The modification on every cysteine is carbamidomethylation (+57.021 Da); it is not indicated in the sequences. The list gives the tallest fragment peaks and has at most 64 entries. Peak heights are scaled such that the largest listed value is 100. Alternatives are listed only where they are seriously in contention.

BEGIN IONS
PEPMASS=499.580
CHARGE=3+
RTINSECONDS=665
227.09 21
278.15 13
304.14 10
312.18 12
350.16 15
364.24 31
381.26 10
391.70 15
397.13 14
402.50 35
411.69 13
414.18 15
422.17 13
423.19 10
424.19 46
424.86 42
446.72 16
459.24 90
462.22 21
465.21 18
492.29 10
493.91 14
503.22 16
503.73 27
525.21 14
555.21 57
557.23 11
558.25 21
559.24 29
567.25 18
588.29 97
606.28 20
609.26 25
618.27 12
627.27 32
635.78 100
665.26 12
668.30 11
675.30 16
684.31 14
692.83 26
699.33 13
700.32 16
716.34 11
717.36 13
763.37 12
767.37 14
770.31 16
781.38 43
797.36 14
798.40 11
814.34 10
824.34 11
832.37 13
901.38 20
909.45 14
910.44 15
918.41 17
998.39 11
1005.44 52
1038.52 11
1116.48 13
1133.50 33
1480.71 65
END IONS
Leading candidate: LLHQSSDQEFHR
Assignment confidence: secure
Formula: C64H97N21O21 | Bonds covered: 8 of 11 | Neutral mass: 1495.718 Da | Order taken from the database: S6-D7, H11-R12
Identified fragments: 312.18: y2, 350.16: y5-NH3++, 364.24: b3, 414.18: internal EFH, 424.19: y10+++, 446.72: b8-NH3++, 459.24: y3, 492.29: b4, 493.91: p-NH3+++, 503.22: y8++, 558.25: y9-H2O++, 567.25: y9++, 588.29: y4, 627.27: y10-NH3++, 635.78: y10++, 699.33: y5-NH3, 716.34: y5, 763.37: b7-H2O, 781.38: b7, 814.34: y6-NH3, 901.38: y7-NH3, 909.45: b8, 918.41: y7, 1005.44: y8, 1116.48: y9-NH3, 1133.50: y9

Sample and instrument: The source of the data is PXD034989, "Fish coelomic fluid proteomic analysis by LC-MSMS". Protein cleavage by trypsin. MS/MS acquired on timsTOF Pro.